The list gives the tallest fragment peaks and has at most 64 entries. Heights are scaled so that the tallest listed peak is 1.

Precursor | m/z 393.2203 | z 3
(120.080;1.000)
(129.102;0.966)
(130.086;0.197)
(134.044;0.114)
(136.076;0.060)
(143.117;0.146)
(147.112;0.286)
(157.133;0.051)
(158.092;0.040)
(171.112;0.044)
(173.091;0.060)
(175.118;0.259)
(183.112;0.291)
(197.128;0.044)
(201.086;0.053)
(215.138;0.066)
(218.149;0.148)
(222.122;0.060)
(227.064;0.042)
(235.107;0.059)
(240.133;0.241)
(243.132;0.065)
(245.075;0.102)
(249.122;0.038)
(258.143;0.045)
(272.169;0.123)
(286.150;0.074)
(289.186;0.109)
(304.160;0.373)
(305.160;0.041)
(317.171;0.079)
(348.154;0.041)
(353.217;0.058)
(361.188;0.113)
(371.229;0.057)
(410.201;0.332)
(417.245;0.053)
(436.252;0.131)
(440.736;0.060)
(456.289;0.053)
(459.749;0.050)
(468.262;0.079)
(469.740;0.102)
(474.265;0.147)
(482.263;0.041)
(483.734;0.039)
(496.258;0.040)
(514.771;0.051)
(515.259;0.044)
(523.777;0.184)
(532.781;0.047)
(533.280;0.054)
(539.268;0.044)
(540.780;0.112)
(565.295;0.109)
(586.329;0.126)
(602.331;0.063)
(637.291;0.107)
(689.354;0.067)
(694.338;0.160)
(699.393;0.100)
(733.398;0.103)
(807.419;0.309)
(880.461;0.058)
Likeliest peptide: IEKLEEFAAK (confidence 0.99)
Mods: none
Theoretical neutral mass: 1176.6390 Da
Precursor error: +0.0 ppm
Cleavages seen: 9 of 9
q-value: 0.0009
Protein: E3 ubiquitin-protein ligase E3D (CELE_Y71H2AM.3, Q2AAC0)
Location: 188-197
Observed mass: 1176.639 Da
Assigned peaks:
120.080 → Imm-F
129.102 → y1-H2O
130.086 → y1-NH3
147.112 → y1
215.138 → a2
218.149 → y2
243.132 → b2
289.186 → y3
348.154 → EFA internal
353.217 → b3-H2O
371.229 → b3
436.252 → y4
459.749 → y8-NH3 2+
468.262 → y8 2+
523.777 → y9-H2O 2+
532.781 → y9 2+
533.280 → y9 2+ isotope
565.295 → y5
694.338 → y6
807.419 → y7

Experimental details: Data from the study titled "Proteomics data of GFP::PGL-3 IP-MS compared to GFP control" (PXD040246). The sample material stems from Caenorhabditis elegans. Enzyme used for proteolysis: trypsin. Precursors were fragmented using HCD; instrument: Orbitrap Exploris 480.